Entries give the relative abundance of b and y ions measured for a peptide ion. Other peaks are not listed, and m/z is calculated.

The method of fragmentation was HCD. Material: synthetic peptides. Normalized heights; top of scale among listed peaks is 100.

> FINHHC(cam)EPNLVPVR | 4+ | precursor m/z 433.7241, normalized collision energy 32
175.119	20	y_1
186.124	6	y_3^2+
235.658	1	y_4^2+
261.160	3	b_2
274.187	4	y_2
345.820	1	b_8^3+
371.240	100	y_3
375.203	1	b_3
383.835	1	b_9^3+
405.179	1	b_6^2+
469.701	12	b_7^2+
470.309	2	y_4
512.262	1	b_4
518.227	11	b_8^2+
575.248	65	b_9^2+
583.393	1	y_5
631.790	11	b_10^2+
649.320	3	b_5
809.351	2	b_6
938.394	11	b_7
1035.447	1	b_8
1149.489	4	b_9

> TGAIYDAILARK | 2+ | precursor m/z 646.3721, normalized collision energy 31
147.113	3	y_1
159.076	19	b_2
230.114	74	b_3
303.214	3	y_2
336.232	1	y_6^2+
343.198	17	b_4
374.251	8	y_3
475.277	12	y_8^2+
487.335	17	y_4
506.261	5	b_5
531.819	16	y_9^2+
567.338	9	y_10^2+
573.319	1	b_11^2+
595.848	7	y_11^2+
600.419	14	y_5
621.288	4	b_6
671.456	35	y_6
692.325	4	b_7
786.483	52	y_7
805.409	1	b_8
918.493	1	b_9
949.547	100	y_8
989.530	1	b_10
1062.631	15	y_9
1133.668	4	y_10
1145.631	2	b_11
1190.689	2	y_11

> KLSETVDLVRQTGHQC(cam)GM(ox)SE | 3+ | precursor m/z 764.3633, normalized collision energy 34
148.060	43	y_1
235.092	67	y_2
242.186	74	b_2
329.218	16	b_3
382.128	20	y_3
439.149	9	y_4
458.261	7	b_4
559.309	10	b_5
571.332	8	b_10^2+
599.180	42	y_5
658.377	17	b_6
685.886	14	b_12^2+
714.396	15	b_13^2+
727.239	14	y_6
759.843	25	y_13^2+
773.404	33	b_7
782.926	100	b_14^2+
817.357	15	y_14^2+
846.955	45	b_15^2+
864.297	10	y_7
866.891	10	y_15^2+
917.415	23	y_16^2+
921.319	15	y_8
926.970	10	b_16^2+
955.481	16	b_17^2+
1025.452	69	y_18^2+
1081.994	21	y_19^2+
1306.526	9	y_11